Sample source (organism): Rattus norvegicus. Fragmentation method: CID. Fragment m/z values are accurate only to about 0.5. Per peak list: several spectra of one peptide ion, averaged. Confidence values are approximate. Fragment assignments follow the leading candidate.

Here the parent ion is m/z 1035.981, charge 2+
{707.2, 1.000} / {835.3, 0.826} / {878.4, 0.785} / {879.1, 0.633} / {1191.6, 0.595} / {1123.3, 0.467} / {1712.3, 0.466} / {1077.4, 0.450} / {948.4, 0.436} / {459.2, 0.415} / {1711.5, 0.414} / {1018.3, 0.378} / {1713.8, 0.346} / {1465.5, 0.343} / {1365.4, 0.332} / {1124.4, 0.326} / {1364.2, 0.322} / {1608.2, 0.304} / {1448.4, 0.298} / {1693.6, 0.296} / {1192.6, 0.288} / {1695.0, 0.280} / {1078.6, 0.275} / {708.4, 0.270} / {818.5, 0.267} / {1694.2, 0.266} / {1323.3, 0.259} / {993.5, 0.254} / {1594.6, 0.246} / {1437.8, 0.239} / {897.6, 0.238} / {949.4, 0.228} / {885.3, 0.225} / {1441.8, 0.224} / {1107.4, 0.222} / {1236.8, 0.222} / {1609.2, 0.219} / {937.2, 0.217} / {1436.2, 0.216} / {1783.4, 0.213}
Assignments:
459.2,y(4)+
707.2,y(6)+ +TF
835.3,y(7)+ +Q
948.4,y(8)+ +L
1077.4,y(9)+ +E
1191.6,y(10)+ +N
878.4,y(15)++
1123.3,b(10)+
1465.5,b(13)+ +LQT
1711.5,b(15)+ +FV
1448.4,b(13)-NH3+
1594.6,b(14)-H2O+
1693.6,b(15)-H2O+
949.4,y(8)+ iso1
1078.6,y(9)+ iso1
1124.4,b(10)+ iso1
1192.6,y(10)+ iso1
1712.3,b(15)+ iso1
Match: DSIFGDNMNELQTFVANR
Posterior probability: 0.99
Calculated monoisotopic mass: 2069.9477 Da
Bond coverage: 9 of 17
Species: Rattus norvegicus